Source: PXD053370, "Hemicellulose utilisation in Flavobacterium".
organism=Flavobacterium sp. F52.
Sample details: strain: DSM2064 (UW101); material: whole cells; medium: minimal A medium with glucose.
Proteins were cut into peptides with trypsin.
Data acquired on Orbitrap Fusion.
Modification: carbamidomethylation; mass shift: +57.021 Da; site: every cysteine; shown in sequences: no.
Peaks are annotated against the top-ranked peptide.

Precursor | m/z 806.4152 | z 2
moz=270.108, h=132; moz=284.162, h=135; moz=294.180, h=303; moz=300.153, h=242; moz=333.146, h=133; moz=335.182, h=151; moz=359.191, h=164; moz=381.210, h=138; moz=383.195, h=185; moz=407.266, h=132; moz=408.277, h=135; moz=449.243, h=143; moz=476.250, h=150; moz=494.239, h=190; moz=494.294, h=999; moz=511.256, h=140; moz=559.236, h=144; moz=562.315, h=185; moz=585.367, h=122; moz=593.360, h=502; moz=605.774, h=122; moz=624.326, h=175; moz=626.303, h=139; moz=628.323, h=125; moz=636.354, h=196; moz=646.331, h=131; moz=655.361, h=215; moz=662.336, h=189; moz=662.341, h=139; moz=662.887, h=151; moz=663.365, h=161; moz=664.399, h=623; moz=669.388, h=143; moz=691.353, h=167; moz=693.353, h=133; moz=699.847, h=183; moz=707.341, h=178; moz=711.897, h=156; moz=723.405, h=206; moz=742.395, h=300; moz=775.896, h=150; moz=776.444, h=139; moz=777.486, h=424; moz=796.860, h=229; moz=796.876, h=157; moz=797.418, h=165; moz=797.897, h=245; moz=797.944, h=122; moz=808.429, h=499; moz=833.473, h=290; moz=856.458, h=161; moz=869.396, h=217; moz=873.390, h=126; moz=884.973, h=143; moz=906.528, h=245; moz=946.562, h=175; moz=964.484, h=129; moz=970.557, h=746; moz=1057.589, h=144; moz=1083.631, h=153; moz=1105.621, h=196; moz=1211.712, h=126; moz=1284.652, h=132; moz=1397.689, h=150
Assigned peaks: 294.180 [y2 +KF], 407.266 [y3 +L], 494.294 [y4 +S], 593.360 [y5 +V], 664.399 [y6 +A], 777.486 [y7 +L], 906.528 [y8 +E], 1397.689 [y12], 559.236 [b5], 797.418 [parent-H2O++], 797.897 [parent-NH3++]
Possible sequences:
1) TINDDFELAVSLKF | 99%
Mass error: -2.1 ppm | Share of listed intensity explained: 29% | Cleavages seen: 9 of 13 | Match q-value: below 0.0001 | Observed mass: 1610.816 Da | Stretches of unproven order: T1-I2, N3-D5, K13-F14